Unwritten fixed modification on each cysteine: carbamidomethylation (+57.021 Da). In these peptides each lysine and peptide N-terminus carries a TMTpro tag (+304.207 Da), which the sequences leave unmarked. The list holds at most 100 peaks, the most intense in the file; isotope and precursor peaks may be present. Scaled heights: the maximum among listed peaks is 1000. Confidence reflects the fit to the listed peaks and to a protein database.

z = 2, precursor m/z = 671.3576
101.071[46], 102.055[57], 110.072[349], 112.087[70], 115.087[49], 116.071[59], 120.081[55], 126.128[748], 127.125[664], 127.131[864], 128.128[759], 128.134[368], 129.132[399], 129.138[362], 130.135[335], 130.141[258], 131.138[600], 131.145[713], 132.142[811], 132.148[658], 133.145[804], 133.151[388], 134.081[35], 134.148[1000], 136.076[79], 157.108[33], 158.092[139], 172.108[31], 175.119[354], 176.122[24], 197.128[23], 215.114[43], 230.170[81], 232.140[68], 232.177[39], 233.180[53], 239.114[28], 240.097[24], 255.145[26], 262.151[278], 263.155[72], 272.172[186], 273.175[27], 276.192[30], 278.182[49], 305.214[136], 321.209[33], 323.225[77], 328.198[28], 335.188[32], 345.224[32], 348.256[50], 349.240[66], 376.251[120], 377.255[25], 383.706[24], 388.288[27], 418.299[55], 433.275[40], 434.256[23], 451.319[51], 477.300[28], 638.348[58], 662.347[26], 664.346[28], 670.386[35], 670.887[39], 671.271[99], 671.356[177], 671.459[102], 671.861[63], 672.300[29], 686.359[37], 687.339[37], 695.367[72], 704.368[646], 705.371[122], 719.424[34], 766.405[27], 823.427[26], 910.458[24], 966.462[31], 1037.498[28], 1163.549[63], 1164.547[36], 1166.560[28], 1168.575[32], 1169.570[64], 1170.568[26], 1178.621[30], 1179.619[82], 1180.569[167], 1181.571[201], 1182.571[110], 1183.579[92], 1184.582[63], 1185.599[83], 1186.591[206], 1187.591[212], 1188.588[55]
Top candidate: AFDGAGSSLGR
Reliability: 99%
Modifications: only the fixed ones | Calculated monoisotopic mass: 1340.7009 Da | Mass error: -0.2 ppm | Matched intensity: 75% | Cleavages seen: 9 of 10
Peak labels: 134.148: reporter; 127.131: reporter; 132.142: reporter; 133.145: reporter; 128.128: reporter; 126.128: reporter; 131.145: reporter; 127.125: reporter; 132.148: reporter; 704.368: y8; 131.138: reporter; 129.132: reporter; 133.151: reporter; 128.134: reporter; 129.138: reporter; 175.119: y1; 130.135: reporter; 130.141: reporter; 671.356: precursor^2; 158.092: y1-NH3; 305.214: intact tag; 705.371: y8+i; 376.251: b1; 695.367: b4; 112.087: Imm-R-NH3; 232.140: y2; 671.861: precursor^2+i; 638.348: b3; 120.081: Imm-F; 348.256: a1; 215.114: y2-NH3; 686.359: y8-H2O; 687.339: y8-NH3; 157.108: y1-H2O; 345.224: y3; 966.462: y10; 328.198: y3-NH3; 766.405: b5; 662.347: precursor-H2O^2; 823.427: b6; 377.255: b1+i; 910.458: b7; 176.122: y1+i

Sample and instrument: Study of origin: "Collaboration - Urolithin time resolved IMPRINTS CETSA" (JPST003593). The specimen is from Homo sapiens. Sample details: strain: HEK293; material: cells; fraction: 8. Protease: trypsin. The mass spectrometer used was Q Exactive, with HCD as the fragmentation method.